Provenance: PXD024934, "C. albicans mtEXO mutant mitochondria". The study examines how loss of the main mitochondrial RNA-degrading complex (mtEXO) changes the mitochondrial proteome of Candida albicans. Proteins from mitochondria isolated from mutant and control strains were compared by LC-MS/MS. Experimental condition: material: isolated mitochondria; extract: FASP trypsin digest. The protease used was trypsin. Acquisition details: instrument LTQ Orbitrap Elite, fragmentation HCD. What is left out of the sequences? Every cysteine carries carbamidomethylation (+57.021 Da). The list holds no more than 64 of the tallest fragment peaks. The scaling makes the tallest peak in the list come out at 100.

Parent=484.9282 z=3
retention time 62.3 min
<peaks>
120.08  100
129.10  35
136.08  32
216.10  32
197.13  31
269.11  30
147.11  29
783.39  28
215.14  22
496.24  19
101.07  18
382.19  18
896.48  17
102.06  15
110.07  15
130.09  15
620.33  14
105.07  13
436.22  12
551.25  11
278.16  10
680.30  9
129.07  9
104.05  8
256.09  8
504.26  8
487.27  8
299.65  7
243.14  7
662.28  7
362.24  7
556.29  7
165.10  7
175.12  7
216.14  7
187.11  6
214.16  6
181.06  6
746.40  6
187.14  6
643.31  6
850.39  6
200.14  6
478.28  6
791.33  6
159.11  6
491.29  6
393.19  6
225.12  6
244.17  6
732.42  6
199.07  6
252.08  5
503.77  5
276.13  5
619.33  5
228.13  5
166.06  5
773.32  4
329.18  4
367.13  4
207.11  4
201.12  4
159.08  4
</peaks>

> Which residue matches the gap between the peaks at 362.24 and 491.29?
The match is glutamate (E): gap 129.05, residue mass 129.04.

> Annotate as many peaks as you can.
147.11	y_1+ +K
362.24	y_3+ +SK
491.29	y_4+ +E
620.33	y_5+ +E
783.39	y_6+ +Y
896.48	y_7+ +I
556.29	y_9++ +SQ
243.14	b_2+ +EL
129.10	y_1-H2O+
130.09	y_1-NH3+
503.77	y_8-H2O++
504.26	y_8-NH3++
225.12	b_2-H2O+
102.06	a_1+
215.14	a_2+
329.18	int(SQI)
101.07	Imm-Q
136.08	Imm-Y

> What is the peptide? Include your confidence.
ELVSQIYEESKK (99%)

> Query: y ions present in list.
y1, y3, y4, y5, y6, y7 and y9.

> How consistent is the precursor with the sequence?
The calculated m/z equals 484.9242; accordingly, the error equals +8.2 ppm.

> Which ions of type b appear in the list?
b2.